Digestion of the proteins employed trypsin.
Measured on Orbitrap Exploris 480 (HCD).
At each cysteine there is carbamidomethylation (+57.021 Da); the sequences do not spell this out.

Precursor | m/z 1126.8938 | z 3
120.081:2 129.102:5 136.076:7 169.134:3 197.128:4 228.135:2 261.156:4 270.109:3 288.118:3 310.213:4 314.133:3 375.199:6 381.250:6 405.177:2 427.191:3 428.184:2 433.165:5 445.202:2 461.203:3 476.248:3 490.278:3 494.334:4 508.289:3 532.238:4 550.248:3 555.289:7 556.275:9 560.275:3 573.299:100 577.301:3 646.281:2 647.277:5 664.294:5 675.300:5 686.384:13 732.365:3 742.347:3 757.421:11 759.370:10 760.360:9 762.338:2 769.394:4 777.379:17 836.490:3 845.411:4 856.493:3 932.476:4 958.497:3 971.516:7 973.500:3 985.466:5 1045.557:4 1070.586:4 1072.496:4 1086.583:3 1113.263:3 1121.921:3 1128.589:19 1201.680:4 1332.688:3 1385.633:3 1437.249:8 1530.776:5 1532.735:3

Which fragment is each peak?
573.299  y5
777.379  b7
686.384  y6
757.421  y7
759.370  b7-H2O
556.275  y5-NH3
971.516  y9
555.289  y5-H2O
136.076  imm(Y)
375.199  y3
381.250  int(PVIA)
664.294  b6
675.300  int(PTDFVD)
1530.776  y14
129.102  y1-H2O
532.238  b5-H2O
197.128  int(PV)
261.156  y2
1070.586  y10
494.334  int(PVIAL)
310.213  int(IPV)
476.248  y4
550.248  b5
314.133  int(PTD)
856.493  y8
973.500  b9
288.118  b3
169.134  int(PV-CO)
427.191  int(PTNN)
270.109  b3-H2O
461.203  int(PTDF)
560.275  int(PTDFV)
1086.583  b10
1332.688  y12
228.135  int(NI)
646.281  b6-H2O
120.081  imm(F)

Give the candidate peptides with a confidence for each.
{"EASYVNIPVIALCDTDSPTDFVDVAIPTNNK": "fairly confident, 90%"}

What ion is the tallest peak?
m/z 573.299 corresponds to y5, i.e. the last 5 residues (PTNNK), charge 1+.

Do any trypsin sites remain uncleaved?
It has none.

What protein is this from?
Small ribosomal subunit protein uS2 (RPS0, A0ABP0ALX4, Sporothrix eucalyptigena), residues 138 to 168 (other genes whose proteins hold it: 1).

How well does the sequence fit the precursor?
Taking 1126.8852 as the calculated m/z, the error equals +7.7 ppm.